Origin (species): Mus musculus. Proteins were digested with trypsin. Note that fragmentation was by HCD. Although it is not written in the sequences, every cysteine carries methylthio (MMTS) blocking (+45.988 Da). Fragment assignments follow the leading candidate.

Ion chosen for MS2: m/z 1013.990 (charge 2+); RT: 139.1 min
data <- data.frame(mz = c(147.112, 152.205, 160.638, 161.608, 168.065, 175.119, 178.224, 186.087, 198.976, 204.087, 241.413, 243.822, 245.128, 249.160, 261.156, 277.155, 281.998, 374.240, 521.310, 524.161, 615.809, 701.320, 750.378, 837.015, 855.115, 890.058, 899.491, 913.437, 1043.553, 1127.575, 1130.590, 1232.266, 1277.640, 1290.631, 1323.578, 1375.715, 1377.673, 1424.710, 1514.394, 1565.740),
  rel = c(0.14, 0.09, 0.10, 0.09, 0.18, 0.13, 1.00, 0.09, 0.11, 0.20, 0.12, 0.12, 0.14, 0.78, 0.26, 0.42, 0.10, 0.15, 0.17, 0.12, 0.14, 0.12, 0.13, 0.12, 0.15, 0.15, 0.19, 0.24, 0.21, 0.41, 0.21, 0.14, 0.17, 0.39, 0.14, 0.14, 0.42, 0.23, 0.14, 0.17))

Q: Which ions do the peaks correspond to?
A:
147.112	y1
261.156	y2
374.240	y3
521.310	y4
750.378	y6
913.437	y7
1127.575	y9
1290.631	y10
1377.673	y11
1565.740	y13
277.155	b2
249.160	a2
186.087	int GQ

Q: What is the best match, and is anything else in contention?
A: LYGQSTSYLTYNDFINK
Posterior probability: 0.99

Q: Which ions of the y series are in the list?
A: y1, y2, y3, y4, y6, y7, y9, y10, y11 and y13.

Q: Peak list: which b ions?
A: b2.

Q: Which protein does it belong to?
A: DNA topoisomerase 2-alpha (Top2a, Q01320), residues 684 to 700.

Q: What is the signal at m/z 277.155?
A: Ion b2 is the peak at m/z 277.155: the first 2 residues (LY), charge 1+.